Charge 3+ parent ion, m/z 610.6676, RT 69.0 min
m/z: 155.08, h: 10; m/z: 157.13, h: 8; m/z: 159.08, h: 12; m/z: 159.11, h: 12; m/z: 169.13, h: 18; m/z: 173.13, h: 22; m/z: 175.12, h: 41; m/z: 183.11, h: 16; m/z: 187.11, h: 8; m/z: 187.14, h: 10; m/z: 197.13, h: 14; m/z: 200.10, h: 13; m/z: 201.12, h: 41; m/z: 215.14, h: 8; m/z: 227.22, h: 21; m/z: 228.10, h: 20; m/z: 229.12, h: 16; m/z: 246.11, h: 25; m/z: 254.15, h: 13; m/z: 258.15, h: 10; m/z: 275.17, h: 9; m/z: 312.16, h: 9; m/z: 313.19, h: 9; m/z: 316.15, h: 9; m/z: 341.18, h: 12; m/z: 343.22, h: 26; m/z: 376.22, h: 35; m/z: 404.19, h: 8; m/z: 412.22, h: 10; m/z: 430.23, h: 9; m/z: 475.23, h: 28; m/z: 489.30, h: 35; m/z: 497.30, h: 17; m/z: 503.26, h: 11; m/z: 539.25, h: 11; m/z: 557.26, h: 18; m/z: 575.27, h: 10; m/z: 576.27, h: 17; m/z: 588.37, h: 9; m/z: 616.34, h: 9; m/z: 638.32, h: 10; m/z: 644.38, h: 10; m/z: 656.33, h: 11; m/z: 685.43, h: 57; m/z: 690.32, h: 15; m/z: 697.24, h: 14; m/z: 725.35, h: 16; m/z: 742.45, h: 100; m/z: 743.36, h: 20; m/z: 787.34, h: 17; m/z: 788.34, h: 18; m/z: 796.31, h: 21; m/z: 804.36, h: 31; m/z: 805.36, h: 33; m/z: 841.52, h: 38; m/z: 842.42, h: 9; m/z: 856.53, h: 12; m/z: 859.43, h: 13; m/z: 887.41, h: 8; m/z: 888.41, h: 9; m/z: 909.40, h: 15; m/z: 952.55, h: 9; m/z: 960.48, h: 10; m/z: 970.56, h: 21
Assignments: y2 +QK = 275.17, y3 +T = 376.22, y6 +LVP = 685.43, y6++ = 343.22, y7 +G = 742.45, y8 +V = 841.52, y9 +E = 970.56, b2 +VT = 201.12, b6 = 575.27, y2-NH3 = 258.15, y9-H2O = 952.55, b2-H2O = 183.11, b3-H2O = 312.16, b6-H2O = 557.26, b7-H2O = 656.33, b8-H2O = 743.36, b9-H2O = 842.42, a2 = 173.13, int TGS-H2O = 228.10, int TGS = 246.11, int SVE = 316.15
Best hit: VTETGSVSVEVGLVPTQK
Certainty: probable, 90%
Elemental formula: C79H136N20O29 | Share of listed intensity explained: 44% | Protein match: Uncharacterized protein isoform X1 (LOC137489063, A0AC58IMU1) | Position in protein: 3146-3163 | Protein's organism: Danio rerio | Stretches of unproven order: V1-T2, E3-S6, V7-V9, L13-P15, Q17-K18

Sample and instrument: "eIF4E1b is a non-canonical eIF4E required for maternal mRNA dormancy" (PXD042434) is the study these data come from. Source species: Danio rerio. The proteins were cleaved with trypsin. Fragment ions were generated by HCD.